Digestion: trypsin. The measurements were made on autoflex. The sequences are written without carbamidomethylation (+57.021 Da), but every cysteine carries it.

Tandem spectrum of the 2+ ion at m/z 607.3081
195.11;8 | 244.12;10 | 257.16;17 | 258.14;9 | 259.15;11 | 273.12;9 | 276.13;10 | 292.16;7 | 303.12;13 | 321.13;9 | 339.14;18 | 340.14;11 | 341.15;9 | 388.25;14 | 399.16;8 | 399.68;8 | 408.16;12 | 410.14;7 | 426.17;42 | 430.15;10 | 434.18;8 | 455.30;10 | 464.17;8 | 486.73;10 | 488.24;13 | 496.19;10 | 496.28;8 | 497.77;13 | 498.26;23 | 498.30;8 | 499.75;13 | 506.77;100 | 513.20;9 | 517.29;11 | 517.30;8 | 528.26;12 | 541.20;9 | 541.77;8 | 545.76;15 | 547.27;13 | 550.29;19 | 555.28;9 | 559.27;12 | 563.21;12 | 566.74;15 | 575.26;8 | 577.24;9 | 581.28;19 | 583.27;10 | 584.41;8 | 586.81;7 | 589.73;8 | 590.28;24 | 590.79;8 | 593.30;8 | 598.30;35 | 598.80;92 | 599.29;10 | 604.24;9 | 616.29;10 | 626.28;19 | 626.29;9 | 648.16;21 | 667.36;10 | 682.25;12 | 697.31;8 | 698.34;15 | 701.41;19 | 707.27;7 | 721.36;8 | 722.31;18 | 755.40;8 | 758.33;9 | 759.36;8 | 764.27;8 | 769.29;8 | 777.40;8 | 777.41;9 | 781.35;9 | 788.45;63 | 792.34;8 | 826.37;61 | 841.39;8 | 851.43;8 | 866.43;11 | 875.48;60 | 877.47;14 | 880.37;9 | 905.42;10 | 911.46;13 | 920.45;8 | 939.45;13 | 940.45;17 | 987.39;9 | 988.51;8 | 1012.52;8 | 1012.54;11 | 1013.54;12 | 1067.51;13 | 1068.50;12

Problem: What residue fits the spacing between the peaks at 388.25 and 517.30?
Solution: Between the peaks lies a gap of 129.05, matching glutamate (E), for which the residue mass is 129.04.

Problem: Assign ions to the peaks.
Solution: [(388.25, "y3 +IQK"), (517.30, "y4 +E"), (701.41, "y6 +IA"), (788.45, "y7 +S"), (875.48, "y8 +S"), (1012.54, "y9 +H"), (506.77, "y9^2"), (550.29, "y10^2 +S"), (339.14, "b3 +NSH"), (426.17, "b4 +S"), (513.20, "b5 +S"), (626.29, "b6 +I"), (697.31, "b7 +A"), (826.37, "b8 +E"), (939.45, "b9 +I"), (1067.51, "b10 +Q"), (258.14, "y2-NH3"), (497.77, "y9-H2O^2"), (498.26, "y9-NH3^2"), (541.77, "y10-NH3^2"), (321.13, "b3-H2O"), (408.16, "b4-H2O"), (911.46, "a9"), (598.30, "precursor-H2O^2"), (598.80, "precursor-NH3^2"), (1013.54, "y9 13C")]

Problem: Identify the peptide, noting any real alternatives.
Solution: NSHSSIAEIQK
Confidence: 0.99
Other possibilities: -

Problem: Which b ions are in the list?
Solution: b3, b4, b5, b6, b7, b8, b9 and b10.

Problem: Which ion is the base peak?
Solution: m/z: 506.77 | Ion: y9^2 | Description: the last 9 residues (HSSIAEIQK), charge 2+